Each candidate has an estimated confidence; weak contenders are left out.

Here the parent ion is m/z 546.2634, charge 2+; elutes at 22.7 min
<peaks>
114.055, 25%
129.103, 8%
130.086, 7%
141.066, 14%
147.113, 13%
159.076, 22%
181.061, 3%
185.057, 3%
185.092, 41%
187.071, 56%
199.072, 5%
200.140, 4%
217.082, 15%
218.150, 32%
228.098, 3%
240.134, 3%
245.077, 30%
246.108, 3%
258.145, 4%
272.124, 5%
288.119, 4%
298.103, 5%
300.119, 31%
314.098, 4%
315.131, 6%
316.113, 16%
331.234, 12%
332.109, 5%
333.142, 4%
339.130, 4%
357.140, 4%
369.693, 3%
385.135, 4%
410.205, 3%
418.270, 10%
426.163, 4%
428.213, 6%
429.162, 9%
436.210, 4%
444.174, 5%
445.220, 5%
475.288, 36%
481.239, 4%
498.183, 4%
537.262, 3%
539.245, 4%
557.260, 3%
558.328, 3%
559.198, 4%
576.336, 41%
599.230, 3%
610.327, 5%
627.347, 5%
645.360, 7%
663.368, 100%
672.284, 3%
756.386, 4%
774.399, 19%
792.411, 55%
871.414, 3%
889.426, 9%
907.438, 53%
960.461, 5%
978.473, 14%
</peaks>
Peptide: [Acetyl]-AADESTGSIAK
Match confidence: 99%
Chemical formula: C44H74N12O20
Theoretical neutral mass: 1090.5142 Da
Bond coverage: 10 of 10
From protein: Fructose-bisphosphate aldolase A (ALDOA, P04075)
Residues: 32-42
Species: Homo sapiens
Order taken from the database: none
Peak identities: 147.113 -> y1 +K; 218.150 -> y2 +A; 331.234 -> y3 +I; 418.270 -> y4 +S; 475.288 -> y5 +G; 576.336 -> y6 +T; 663.368 -> y7 +S; 792.411 -> y8 +E; 907.438 -> y9 +D; 978.473 -> y10 +A; 114.055 -> b1 +[Acetyl]-A; 185.092 -> b2 +A; 300.119 -> b3 +D; 429.162 -> b4 +E; 129.103 -> y1-H2O; 130.086 -> y1-NH3; 200.140 -> y2-H2O; 558.328 -> y6-H2O; 645.360 -> y7-H2O; 774.399 -> y8-H2O; 889.426 -> y9-H2O; 445.220 -> y9-H2O²⁺; 960.461 -> y10-H2O; 498.183 -> b5-H2O; 599.230 -> b6-H2O; 272.124 -> a3; 537.262 -> prec-H2O²⁺; 141.066 -> int TG-H2O; 159.076 -> int TG; 187.071 -> int AD; 199.072 -> int ES-H2O; 217.082 -> int ES; 228.098 -> int STG-H2O; 240.134 -> int GSI-H2O; 245.077 -> int DE; 246.108 -> int STG; 258.145 -> int GSI; 298.103 -> int ADE-H2O; 314.098 -> int DES-H2O; 316.113 -> int ADE; 332.109 -> int DES; 333.142 -> int STGS

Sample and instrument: The sample is from Homo sapiens. Fragmentation: HCD.